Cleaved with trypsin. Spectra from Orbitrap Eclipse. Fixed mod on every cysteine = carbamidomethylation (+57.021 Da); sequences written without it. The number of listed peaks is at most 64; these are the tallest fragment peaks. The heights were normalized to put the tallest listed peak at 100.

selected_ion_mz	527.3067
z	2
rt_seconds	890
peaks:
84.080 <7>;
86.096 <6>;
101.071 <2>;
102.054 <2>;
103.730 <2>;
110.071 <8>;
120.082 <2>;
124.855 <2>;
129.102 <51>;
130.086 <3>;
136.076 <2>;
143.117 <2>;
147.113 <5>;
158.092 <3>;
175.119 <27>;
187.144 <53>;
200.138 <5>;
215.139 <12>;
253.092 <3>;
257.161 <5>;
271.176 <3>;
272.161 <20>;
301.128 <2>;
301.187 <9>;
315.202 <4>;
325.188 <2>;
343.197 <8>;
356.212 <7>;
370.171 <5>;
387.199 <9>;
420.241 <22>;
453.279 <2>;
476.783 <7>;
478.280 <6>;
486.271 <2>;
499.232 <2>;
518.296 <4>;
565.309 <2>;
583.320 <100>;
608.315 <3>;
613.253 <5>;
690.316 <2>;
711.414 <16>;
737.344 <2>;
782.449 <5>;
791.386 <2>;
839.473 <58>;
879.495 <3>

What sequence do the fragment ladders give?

A precursor at m/z 527.3067 with charge 2+ means a neutral mass of 1052.599 Da.

y-ion series, C-terminus onward, starting at 19.018 (water plus a proton):
y1 175.119: +156.101 = R
y3 387.199: +212.080 = a gap that may be D + P (this step gives no order)
y4 486.271: +99.072 = V
y5 583.320: +97.049 = P
y6 711.414: +128.094 = K
y7 782.449: +71.035 = A
y8 839.473: +57.024 = G
Intact peptide (MH+) less the final y ion: 214.13 = a gap that may be L/I + T (this step gives no order)

b ions, from the N-terminus, starting at a proton (1.007):
b2 215.139: +214.132 = a gap that may be L/I + T (this step gives no order)
b3 272.161: +57.022 = G
b4 343.197: +71.036 = A
b? 879.495: +536.298 = an open gap
What is left from the last b ion to MH+ less water: 156.10 = R

The steps fix {214.132}GAKPV{212.080}R, where a mass stands for residues that they leave open.

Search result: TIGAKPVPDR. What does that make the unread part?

214.132 Da is TI, whose residues add up to 214.132.
212.080 Da is PD, whose residues add up to 212.080.
The peptide's calculated mass is 1052.598 Da.

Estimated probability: 99%
Assigned peaks: 84.080 -> immonium K-NH3; 86.096 -> immonium L/I; 158.092 -> y(1)-NH3+; 175.119 -> y(1)+; 187.144 -> a(2)+; 200.138 -> internal AK; 215.139 -> b(2)+; 257.161 -> internal GAK; 272.161 -> b(3)+; 315.202 -> a(4)+; 325.188 -> b(4)-H2O+; 343.197 -> b(4)+; 356.212 -> y(6)++; 370.171 -> y(3)-NH3+; 387.199 -> y(3)+; 420.241 -> y(8)++; 453.279 -> b(5)-H2O+; 476.783 -> y(9)++; 486.271 -> y(4)+; 518.296 -> precursor-H2O++; 565.309 -> y(5)-H2O+; 583.320 -> y(5)+; 711.414 -> y(6)+; 782.449 -> y(7)+; 839.473 -> y(8)+; 879.495 -> b(9)+